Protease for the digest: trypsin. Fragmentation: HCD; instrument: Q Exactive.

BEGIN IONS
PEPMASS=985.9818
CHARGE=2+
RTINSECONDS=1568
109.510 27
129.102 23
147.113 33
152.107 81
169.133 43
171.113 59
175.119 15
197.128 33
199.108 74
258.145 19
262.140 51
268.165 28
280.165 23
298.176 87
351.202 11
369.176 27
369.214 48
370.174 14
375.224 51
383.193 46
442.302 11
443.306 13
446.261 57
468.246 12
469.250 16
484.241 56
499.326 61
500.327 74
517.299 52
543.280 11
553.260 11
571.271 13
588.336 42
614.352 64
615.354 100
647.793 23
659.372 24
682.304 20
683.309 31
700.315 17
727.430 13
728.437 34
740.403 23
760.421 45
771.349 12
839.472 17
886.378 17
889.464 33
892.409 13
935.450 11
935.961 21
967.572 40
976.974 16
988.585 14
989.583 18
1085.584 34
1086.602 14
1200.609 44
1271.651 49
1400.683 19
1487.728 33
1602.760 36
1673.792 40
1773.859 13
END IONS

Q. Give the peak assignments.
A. 147.113 (y1), 262.140 (y2), 375.224 (y3), 446.261 (y4), 517.299 (y5), 588.336 (y6), 659.372 (y7), 760.421 (y8), 889.464 (y9), 1085.584 (y10), 1200.609 (y11), 1271.651 (y12), 1400.683 (y13), 1487.728 (y14), 1602.760 (y15), 1673.792 (y16), 935.450 (y18++), 199.108 (b2), 298.176 (b3), 369.214 (b4), 484.241 (b5), 571.271 (b6), 700.315 (b7), 771.349 (b8), 886.378 (b9), 129.102 (y1-H2O), 280.165 (b3-H2O), 351.202 (b4-H2O), 553.260 (b6-H2O), 682.304 (b7-H2O), 647.793 (b12-H2O++), 683.309 (b13-H2O++), 171.113 (a2), 543.280 (a6), 976.974 (precursor-H2O++), 169.133 (int PV-CO), 197.128 (int PV), 268.165 (int PVA), 383.193 (int ADK[Crotonyl])

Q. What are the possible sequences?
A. TPVADSEADK[Crotonyl]ETAAAALDK
Confidence in the match: 99%

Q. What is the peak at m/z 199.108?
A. For m/z 199.108, the assignment is b2: the first 2 residues (TP), charge 1+.

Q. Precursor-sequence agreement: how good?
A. The calculated m/z comes out at 985.9813, for an error of +0.5 ppm.